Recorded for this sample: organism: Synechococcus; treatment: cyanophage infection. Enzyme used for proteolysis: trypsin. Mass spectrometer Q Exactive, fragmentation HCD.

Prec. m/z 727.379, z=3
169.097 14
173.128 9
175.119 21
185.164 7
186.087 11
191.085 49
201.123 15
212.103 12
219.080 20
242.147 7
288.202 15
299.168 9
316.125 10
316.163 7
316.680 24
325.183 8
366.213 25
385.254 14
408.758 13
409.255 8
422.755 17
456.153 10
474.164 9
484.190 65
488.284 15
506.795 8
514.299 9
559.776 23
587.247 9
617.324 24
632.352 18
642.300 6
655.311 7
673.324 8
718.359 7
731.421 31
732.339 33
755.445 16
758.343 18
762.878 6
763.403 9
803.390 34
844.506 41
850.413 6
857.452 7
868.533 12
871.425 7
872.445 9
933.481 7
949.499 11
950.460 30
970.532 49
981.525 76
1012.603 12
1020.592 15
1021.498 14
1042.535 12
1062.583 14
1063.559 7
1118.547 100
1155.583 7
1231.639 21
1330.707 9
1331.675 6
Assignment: SMPNLLH[+57.0215]VLPAFADEAELR
Assignment confidence: leaning, 70%
Alternative assignments: something unlisted (doubtful, 30%)
Assignments: {"internal PA": 169.097, "y1": 175.119, "a2": 191.085, "internal PN": 212.103, "b2": 219.080, "y2": 288.202, "internal PAF": 316.163, "y4": 488.284, "y10 2+": 559.776, "y5": 617.324, "internal PNLLH[+57.0215]": 632.352, "internal PNLLH[+57.0215]V": 731.421, "y7": 803.390, "b7": 850.413, "b8": 949.499, "y8": 950.460, "y17 2+": 981.525, "y9": 1021.498, "b9": 1062.583, "y10": 1118.547, "y11": 1231.639, "y12": 1330.707}